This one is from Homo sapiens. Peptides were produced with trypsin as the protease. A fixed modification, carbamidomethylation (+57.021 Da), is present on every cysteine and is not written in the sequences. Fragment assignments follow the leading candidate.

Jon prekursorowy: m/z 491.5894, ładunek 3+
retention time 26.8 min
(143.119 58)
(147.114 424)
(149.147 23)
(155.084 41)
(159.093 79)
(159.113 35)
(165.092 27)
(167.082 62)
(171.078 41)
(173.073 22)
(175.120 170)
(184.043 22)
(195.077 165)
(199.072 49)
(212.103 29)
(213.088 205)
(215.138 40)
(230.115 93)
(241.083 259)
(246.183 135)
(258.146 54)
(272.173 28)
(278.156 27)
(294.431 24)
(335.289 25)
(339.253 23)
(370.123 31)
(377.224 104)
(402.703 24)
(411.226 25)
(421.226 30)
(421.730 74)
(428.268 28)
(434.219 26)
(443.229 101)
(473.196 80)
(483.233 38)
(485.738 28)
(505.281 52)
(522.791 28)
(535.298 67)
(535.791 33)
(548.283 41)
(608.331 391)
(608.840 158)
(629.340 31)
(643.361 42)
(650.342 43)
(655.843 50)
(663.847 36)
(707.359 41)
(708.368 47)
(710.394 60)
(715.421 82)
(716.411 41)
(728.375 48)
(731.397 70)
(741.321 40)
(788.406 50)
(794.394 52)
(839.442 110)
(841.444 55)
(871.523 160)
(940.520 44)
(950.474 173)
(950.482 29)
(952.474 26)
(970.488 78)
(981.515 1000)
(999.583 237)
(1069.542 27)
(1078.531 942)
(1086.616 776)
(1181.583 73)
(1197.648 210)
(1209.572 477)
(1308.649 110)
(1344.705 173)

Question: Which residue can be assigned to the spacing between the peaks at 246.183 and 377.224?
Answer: gap=131.041; residue=methionine (M); residue mass=131.040

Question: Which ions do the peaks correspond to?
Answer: 147.114 -> y1, 246.183 -> y2, 377.224 -> y3, 505.281 -> y4, 715.421 -> y6, 871.523 -> y7, 999.583 -> y8, 1086.616 -> y9, 608.331 -> y10 2+, 1344.705 -> y11, 535.298 -> y9-NH3 2+, 1197.648 -> y10-H2O, 663.847 -> y11-H2O 2+, 241.083 -> b2-NH3, 370.123 -> b3-NH3, 741.321 -> b6-NH3, 950.474 -> b8-H2O, 1078.531 -> b9-H2O, 1209.572 -> b10-H2O, 1308.649 -> b11-H2O, 230.115 -> a2

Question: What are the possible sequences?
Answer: QEESQRPIQMVK (99%)

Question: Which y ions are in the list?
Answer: y1, y2, y3, y4, y6, y7, y8, y9, y10 and y11.

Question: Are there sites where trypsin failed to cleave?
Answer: No missed cleavages.

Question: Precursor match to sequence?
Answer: The calculated m/z equals 491.5890; accordingly, the error equals +0.7 ppm.

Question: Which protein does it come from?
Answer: EH domain-containing protein 3 (EHD3, Q9NZN3), residues 399 to 410.